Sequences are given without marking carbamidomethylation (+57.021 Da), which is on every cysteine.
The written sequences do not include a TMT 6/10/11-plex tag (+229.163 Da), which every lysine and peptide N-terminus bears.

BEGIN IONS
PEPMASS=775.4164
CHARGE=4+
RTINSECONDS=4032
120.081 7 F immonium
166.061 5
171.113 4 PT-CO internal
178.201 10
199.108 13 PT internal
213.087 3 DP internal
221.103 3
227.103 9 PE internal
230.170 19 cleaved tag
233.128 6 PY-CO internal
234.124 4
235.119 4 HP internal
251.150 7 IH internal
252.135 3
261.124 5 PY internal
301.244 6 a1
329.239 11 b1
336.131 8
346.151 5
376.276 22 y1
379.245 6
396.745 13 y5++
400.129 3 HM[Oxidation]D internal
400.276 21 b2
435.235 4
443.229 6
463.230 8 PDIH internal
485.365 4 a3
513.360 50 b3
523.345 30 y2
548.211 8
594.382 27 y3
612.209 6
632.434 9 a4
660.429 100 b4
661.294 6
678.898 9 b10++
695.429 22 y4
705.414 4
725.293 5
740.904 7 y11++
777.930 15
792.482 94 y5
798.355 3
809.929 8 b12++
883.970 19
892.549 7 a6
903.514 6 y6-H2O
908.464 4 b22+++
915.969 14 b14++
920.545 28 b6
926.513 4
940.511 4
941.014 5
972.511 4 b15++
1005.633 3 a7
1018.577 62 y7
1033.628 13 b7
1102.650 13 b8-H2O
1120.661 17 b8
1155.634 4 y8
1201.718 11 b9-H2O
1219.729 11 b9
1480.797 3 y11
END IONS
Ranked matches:
* VALFPYLSVHM[Oxidation]DPDIHPEPTAFK (near certain, 99%)
Intensity explained: 84%; Bond coverage: 18 of 22; From protein: 7-alpha-hydroxycholest-4-en-3-one 12-alpha-hydroxylase (Cyp8b1, O88962); Stretches of unproven order: P5-Y6, M11-D12, P13-D14, P17-E18

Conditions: Biological source: Mus musculus. Enzyme: trypsin. The instrument was Orbitrap Fusion Lumos, and the fragmentation method was HCD.